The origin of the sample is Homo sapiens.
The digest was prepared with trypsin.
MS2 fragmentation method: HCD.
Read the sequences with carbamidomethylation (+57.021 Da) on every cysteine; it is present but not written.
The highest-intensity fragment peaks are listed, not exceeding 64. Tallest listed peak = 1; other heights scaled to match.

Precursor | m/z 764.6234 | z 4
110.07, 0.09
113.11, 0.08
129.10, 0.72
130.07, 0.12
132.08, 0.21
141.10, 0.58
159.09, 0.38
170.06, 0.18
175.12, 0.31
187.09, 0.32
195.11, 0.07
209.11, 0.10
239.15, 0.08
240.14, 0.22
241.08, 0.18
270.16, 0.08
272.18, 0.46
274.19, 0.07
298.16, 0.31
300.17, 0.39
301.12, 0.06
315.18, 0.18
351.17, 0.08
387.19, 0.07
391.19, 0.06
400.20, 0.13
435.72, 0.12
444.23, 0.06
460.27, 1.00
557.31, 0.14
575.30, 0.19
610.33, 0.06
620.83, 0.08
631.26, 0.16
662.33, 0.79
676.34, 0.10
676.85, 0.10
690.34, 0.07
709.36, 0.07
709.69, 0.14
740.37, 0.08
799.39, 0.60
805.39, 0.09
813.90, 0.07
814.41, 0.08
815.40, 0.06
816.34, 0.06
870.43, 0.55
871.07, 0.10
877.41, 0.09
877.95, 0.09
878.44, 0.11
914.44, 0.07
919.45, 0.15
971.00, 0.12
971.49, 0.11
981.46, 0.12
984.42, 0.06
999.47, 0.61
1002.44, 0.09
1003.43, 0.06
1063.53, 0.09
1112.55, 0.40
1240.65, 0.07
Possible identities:
1) LWKEEEDGQWKEEQKLEAHSDWVR: secure, 99%
Molecular formula: C136H199N37O44
Monoisotopic mass: 3054.4472 Da
Backbone bonds with an ion: 18 of 23
Order not shown by the fragments: K3-E4, G8-Q9, E12-Q14
Assignments:
* 110.07 = Imm-H
* 159.09 = Imm-W
* 175.12 = y1
* 209.11 = int AH
* 272.18 = a2
* 274.19 = y2
* 300.17 = b2
* 301.12 = int DGQ
* 315.18 = int WK
* 387.19 = int KEE
* 391.19 = y6-H2O²⁺
* 400.20 = y6²⁺
* 435.72 = y7²⁺
* 444.23 = int WKE
* 460.27 = y3
* 557.31 = b4
* 575.30 = y4
* 620.83 = y10²⁺
* 662.33 = y5
* 676.34 = y11-NH3²⁺
* 709.36 = y17³⁺
* 709.69 = y17³⁺ M+1
* 740.37 = y12-H2O²⁺
* 799.39 = y6
* 805.39 = y13-NH3²⁺
* 813.90 = y13²⁺
* 814.41 = y13²⁺ M+1
* 815.40 = b6
* 870.43 = y7
* 877.95 = y14²⁺
* 919.45 = y22³⁺
* 971.00 = y15²⁺
* 981.46 = y23³⁺
* 999.47 = y8
* 1063.53 = y17²⁺
* 1112.55 = y9
* 1240.65 = y10